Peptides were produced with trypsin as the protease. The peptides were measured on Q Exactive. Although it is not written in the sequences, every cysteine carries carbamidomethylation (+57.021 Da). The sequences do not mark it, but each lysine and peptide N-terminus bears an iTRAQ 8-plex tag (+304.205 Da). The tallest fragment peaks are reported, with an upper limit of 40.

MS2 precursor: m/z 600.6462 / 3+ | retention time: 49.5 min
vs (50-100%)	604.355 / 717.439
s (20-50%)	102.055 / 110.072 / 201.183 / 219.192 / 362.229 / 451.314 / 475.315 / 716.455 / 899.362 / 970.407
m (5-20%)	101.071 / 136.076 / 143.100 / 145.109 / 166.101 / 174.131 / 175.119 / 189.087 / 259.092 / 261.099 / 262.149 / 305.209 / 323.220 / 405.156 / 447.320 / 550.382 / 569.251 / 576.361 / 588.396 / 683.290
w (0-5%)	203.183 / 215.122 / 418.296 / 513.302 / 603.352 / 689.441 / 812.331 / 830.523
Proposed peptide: GLELIASENFCSR (99%)
Calculated mass: 1798.9190 Da
Error: -1.3 ppm
Precursor neutral mass: 1798.917 Da
Order taken from the database: F10-C11
Fragment annotation: [(175.119, "y1"), (262.149, "y2"), (569.251, "y4"), (683.290, "y5"), (812.331, "y6"), (899.362, "y7"), (970.407, "y8"), (362.229, "b1"), (475.315, "b2"), (604.355, "b3"), (717.439, "b4"), (830.523, "b5"), (405.156, "y3-NH3"), (447.320, "a2"), (576.361, "a3"), (689.441, "a4"), (102.055, "immonium E"), (305.209, "cleaved tag")]